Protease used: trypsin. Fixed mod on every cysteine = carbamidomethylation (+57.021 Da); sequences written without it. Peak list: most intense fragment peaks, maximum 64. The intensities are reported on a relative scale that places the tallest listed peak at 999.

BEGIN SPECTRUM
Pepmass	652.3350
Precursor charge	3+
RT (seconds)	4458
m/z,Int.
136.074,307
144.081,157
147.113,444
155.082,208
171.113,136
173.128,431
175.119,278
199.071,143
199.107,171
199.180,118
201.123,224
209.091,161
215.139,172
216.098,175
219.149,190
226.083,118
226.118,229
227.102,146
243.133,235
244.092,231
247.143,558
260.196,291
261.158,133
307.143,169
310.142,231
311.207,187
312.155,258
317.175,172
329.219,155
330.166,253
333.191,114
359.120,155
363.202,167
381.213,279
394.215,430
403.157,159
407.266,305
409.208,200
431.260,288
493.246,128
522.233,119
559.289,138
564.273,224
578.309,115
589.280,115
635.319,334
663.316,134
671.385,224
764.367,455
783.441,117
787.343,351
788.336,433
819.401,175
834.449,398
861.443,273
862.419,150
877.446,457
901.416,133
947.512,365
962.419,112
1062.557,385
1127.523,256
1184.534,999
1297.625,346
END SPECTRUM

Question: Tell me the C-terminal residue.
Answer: That is lysine (K).

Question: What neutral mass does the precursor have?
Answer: Applying (m/z − 1.00728) × 3 yields 1953.983 Da.

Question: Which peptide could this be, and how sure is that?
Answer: SKLESIIGPEIHECTNK
P(correct): 99%

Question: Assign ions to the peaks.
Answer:
147.113,y1
199.107,b2-NH3
261.158,y2
311.207,b3-H2O
312.155,int. LES-H2O
329.219,b3
330.166,int. LES
522.233,y4
788.336,y6
861.443,y15-H2O^2+
901.416,y7
1127.523,y9
1184.534,y10
1297.625,y11

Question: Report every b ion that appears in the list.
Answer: b3.

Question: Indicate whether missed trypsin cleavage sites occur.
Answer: Total missed: 1 (after K2).

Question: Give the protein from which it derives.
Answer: dTMP kinase (G4VDI4), residues 217 to 233.

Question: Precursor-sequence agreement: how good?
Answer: Computed m/z 652.3349, giving +0.1 ppm error.